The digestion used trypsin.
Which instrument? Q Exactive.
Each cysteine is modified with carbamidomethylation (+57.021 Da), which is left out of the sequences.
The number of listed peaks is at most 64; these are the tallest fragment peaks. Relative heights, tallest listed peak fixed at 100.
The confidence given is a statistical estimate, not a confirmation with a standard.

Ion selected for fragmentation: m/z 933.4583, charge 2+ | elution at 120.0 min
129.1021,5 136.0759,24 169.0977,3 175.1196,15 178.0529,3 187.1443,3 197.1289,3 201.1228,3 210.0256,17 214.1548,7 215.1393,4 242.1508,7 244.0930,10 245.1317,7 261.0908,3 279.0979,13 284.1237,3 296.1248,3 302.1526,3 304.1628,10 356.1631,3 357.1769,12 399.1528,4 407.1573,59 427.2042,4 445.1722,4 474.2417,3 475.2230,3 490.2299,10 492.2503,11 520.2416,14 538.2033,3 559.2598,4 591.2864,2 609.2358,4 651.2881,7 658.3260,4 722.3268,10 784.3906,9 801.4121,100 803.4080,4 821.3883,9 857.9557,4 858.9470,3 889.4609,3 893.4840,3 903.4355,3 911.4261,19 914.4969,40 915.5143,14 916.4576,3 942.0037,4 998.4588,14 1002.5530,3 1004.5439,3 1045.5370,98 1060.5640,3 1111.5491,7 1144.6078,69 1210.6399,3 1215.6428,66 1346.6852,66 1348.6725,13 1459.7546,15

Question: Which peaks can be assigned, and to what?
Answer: 175.1196 y(1) +R, 304.1628 y(2) +E, 490.2299 y(4) +GE, 801.4121 y(7) +PTL, 914.4969 y(8) +L, 1045.5370 y(9) +M, 1144.6078 y(10) +V, 1215.6428 y(11) +A, 1346.6852 y(12) +M, 279.0979 b(2) +YD, 407.1573 b(3) +Q, 520.2416 b(4) +I, 651.2881 b(5) +M, 722.3268 b(6) +A, 821.3883 b(7) +V, 784.3906 y(7)-NH3, 261.0908 b(2)-H2O, 492.2503 a(4), 187.1443 int. TL-CO, 197.1289 int. TL-H2O, 214.1548 int. QI-CO, 215.1393 int. TL, 242.1508 int. QI, 244.0930 int. DQ, 245.1317 int. IM, 302.1526 int. MAV, 357.1769 int. DQI, 136.0759 imm(Y)

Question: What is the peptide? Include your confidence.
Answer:
#1 YDQIMAVMLPTLGEER 99%

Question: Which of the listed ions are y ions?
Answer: y1, y2, y4, y7, y8, y9, y10, y11 and y12.

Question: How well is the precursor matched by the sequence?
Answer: Calculated m/z 933.4604 implies an error of -2.3 ppm.

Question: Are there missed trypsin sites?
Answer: No missed cleavages.